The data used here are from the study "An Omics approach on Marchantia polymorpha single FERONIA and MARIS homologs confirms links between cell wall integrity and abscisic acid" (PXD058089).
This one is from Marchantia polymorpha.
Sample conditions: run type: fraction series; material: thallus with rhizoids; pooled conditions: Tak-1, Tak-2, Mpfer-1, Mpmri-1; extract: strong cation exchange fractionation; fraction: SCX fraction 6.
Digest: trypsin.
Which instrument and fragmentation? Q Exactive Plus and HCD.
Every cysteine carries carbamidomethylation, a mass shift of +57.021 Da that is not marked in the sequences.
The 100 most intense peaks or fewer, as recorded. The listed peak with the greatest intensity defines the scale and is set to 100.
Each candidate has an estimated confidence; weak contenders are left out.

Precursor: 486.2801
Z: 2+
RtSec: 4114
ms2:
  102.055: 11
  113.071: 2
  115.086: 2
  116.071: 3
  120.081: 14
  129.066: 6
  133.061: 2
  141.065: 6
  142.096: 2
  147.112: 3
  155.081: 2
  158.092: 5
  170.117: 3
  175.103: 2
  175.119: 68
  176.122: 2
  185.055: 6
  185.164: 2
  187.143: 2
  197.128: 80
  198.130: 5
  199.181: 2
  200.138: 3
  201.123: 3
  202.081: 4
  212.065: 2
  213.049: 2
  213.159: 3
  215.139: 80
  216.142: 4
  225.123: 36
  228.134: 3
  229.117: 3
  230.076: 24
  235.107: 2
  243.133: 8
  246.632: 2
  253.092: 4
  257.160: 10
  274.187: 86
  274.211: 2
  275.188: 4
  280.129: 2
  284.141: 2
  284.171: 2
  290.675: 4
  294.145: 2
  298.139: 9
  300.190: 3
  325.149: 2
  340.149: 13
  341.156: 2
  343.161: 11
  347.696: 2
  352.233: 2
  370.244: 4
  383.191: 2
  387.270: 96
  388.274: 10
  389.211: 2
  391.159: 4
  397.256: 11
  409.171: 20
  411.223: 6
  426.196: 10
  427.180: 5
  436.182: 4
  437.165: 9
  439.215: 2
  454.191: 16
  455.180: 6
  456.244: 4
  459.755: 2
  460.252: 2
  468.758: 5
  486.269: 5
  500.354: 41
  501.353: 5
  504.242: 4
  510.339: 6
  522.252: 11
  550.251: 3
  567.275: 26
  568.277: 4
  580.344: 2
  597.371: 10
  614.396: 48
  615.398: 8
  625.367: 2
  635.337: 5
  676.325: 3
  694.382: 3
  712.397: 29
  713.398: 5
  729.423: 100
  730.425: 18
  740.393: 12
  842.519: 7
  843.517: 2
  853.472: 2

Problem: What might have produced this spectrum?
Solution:
- ELDNLLVR, probability 99%

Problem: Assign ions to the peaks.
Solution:
ion	m/z
a1	102.06
y1-NH3	158.09
y1	175.12
y1+i	176.12
internal LV-CO	185.16
internal NL-CO	200.14
internal LD-CO	201.12
internal DN-CO	202.08
internal LV	213.16
a2	215.14
a2+i	216.14
b2-H2O	225.12
internal NL	228.13
internal LD	229.12
internal DN	230.08
b2	243.13
y2-NH3	257.16
y2	274.19
y2+i	275.19
b3-H2O	340.15
internal LDN	343.16
y3-NH3	370.24
y3	387.27
y3+i	388.27
b4-H2O	454.19
b4-NH3	455.18
internal LDNL	456.24
y4	500.35
y4+i	501.35
b5-H2O	567.28
b5-H2O+i	568.28
y5-NH3	597.37
y5	614.40
y5+i	615.40
y6-NH3	712.40
y6-NH3+i	713.40
y6	729.42
y6+i	730.43

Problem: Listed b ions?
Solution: b2.

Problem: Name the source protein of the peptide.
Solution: AB hydrolase-1 domain-containing protein (AXG93_2818s1040, A0A176VXD8), residues 197 to 204.